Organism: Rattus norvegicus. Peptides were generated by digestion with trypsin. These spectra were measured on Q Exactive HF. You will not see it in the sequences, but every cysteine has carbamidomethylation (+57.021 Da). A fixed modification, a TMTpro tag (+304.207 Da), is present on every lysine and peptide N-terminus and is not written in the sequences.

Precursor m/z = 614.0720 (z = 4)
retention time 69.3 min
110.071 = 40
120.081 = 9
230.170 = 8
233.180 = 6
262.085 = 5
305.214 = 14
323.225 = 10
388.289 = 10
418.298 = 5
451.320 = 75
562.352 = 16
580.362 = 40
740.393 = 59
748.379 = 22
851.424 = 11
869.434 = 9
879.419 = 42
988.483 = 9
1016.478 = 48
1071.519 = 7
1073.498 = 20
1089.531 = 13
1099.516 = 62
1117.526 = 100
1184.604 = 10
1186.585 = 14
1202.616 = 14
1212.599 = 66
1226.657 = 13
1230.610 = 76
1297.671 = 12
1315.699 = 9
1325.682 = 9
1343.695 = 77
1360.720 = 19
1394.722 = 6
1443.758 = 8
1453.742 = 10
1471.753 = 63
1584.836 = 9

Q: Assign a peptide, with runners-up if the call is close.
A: EANEMHTLLQLECEK - very strong

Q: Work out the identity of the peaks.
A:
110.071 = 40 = Imm-H
120.081 = 9 = ?
230.170 = 8 = ?
233.180 = 6 = ?
262.085 = 5 = ?
305.214 = 14 = cleaved tag
323.225 = 10 = ?
388.289 = 10 = ?
418.298 = 5 = ?
451.320 = 75 = y1
562.352 = 16 = y2-H2O
580.362 = 40 = y2
740.393 = 59 = y3
748.379 = 22 = b4
851.424 = 11 = y4-H2O
869.434 = 9 = y4
879.419 = 42 = b5
988.483 = 9 = a6
1016.478 = 48 = b6
1071.519 = 7 = ?
1073.498 = 20 = ?
1089.531 = 13 = a7
1099.516 = 62 = b7-H2O
1117.526 = 100 = b7
1184.604 = 10 = ?
1186.585 = 14 = ?
1202.616 = 14 = a8
1212.599 = 66 = b8-H2O
1226.657 = 13 = ?
1230.610 = 76 = b8
1297.671 = 12 = ?
1315.699 = 9 = a9
1325.682 = 9 = b9-H2O
1343.695 = 77 = b9
1360.720 = 19 = ?
1394.722 = 6 = ?
1443.758 = 8 = a10
1453.742 = 10 = b10-H2O
1471.753 = 63 = b10
1584.836 = 9 = b11

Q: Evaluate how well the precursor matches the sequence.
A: That is an error of +0.1 ppm, since the calculated m/z is 614.0720.

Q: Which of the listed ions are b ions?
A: b4, b5, b6, b7, b8, b9, b10 and b11.